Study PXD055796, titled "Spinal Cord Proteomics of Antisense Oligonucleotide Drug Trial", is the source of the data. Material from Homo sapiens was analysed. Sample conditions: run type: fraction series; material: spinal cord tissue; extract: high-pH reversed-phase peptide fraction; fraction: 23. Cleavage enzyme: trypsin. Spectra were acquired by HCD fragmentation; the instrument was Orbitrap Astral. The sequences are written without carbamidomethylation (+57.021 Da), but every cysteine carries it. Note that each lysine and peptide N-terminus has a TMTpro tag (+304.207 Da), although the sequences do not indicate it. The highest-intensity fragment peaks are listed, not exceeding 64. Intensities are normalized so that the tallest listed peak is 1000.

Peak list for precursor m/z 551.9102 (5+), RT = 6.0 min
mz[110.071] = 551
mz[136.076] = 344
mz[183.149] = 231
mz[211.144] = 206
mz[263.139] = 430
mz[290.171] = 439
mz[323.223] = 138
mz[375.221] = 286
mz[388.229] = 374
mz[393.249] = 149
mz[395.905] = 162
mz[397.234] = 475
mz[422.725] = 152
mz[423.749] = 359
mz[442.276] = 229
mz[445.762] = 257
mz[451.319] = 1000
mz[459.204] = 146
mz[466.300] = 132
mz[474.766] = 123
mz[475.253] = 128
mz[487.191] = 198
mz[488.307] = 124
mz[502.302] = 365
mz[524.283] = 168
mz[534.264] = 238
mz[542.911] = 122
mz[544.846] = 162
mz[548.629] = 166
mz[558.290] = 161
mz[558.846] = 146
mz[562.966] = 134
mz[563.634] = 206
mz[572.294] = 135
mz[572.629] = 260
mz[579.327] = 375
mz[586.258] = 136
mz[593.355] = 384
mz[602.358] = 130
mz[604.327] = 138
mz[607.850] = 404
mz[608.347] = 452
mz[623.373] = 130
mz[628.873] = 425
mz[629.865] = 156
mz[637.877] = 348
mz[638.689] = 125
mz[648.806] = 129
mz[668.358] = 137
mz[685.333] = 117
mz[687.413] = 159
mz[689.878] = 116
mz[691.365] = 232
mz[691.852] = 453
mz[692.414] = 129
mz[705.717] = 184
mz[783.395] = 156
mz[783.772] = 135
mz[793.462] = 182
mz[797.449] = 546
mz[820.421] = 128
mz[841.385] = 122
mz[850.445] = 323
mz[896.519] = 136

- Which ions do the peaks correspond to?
  y1 at 451.319, y4 at 797.449, y5 at 896.519, y9(2+) at 691.852, y12(2+) at 820.421, b1 at 442.276, b2 at 579.327, b2(2+) at 290.171, b3 at 692.414, b4 at 793.462, b4(2+) at 397.234, b5(2+) at 445.762, b6(2+) at 502.302, b7(2+) at 558.846, b8(2+) at 602.358, b9(2+) at 637.877, b10(2+) at 687.413, b4-H2O(2+) at 388.229, b8-H2O(2+) at 593.355, b9-H2O(2+) at 628.873, int(PL-CO) at 183.149, int(PL) at 211.144, int(VY) at 263.139, int(YEGH) at 487.191, imm. H at 110.071, imm. Y at 136.076

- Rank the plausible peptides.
  HHITPLLSAVYEGHVSCVK
Confidence in the match: 99%

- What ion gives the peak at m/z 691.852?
  m/z 691.852 is labelled y9(2+), which refers to the last 9 residues (YEGHVSCVK), charge 2+.

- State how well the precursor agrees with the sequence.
  The theoretical value, m/z 551.9100, yields a relative error of +0.4 ppm.

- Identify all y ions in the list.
  y1, y4, y5, y9 and y12.

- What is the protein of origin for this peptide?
  Myotrophin (MTPN, P58546), residues 67 to 85.